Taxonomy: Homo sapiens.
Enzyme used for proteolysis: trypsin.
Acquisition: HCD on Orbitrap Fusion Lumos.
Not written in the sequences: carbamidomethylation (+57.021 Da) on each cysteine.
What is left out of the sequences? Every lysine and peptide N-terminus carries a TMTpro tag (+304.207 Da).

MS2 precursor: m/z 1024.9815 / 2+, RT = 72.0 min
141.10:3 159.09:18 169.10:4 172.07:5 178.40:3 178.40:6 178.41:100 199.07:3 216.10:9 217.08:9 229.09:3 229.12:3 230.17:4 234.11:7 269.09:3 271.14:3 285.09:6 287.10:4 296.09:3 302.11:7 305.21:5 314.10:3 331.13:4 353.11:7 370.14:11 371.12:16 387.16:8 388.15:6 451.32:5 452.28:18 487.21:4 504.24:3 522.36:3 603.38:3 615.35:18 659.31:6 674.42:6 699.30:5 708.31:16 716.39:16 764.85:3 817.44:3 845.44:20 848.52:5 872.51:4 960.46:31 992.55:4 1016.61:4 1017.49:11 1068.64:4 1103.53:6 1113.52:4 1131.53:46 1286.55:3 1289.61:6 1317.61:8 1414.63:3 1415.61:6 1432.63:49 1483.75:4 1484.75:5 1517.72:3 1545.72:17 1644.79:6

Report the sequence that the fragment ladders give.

Precursor (2+) at m/z 1024.9815: neutral mass 2047.948 Da.

b series, read from the N-terminus, starting from a proton (1.007):
b1 452.28: +451.27 = F with the terminal +304.21
b2 615.35: +163.07 = Y
b3 716.39: +101.04 = T
b4 845.44: +129.05 = E
b5 960.46: +115.02 = D
b6 1017.49: +57.03 = G
b7 1131.53: +114.04 = N
b8 1317.61: +186.08 = W
b9 1432.63: +115.02 = D
b10 1545.72: +113.09 = L/I
b11 1644.79: +99.07 = V
Step from the last b ion to MH+ less water: 386.16 = residues not identified by this step

From these steps alone: FYTEDGNWDLV(386.16 Da). Each L may be isoleucine.

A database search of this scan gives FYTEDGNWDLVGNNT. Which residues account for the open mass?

Gap 386.16 -> GNNT (386.155)
Its calculated mass is 2047.945 Da, and the precursor gives 2047.948.

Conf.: 99%
Assigned peaks: y2 (234.11) | y5 (504.24) | b1 (452.28) | b2 (615.35) | b3 (716.39) | b4 (845.44) | b5 (960.46) | b6 (1017.49) | b7 (1131.53) | b8 (1317.61) | b9 (1432.63) | b10 (1545.72) | b11 (1644.79) | y2-H2O (216.10) | y2-NH3 (217.08) | y3-NH3 (331.13) | y4-H2O (387.16) | y4-NH3 (388.15) | y5-NH3 (487.21) | b7-H2O (1113.52) | b9-H2O (1414.63) | b9-NH3 (1415.61) | a4 (817.44) | a7 (1103.53) | a8 (1289.61) | a10 (1517.72) | internal-GN (172.07) | internal-NN (229.09) | internal-DL (229.12) | internal-VGN (271.14) | internal-DGN (287.10) | internal-WD (302.11) | imm W (159.09) | intact tag (305.21)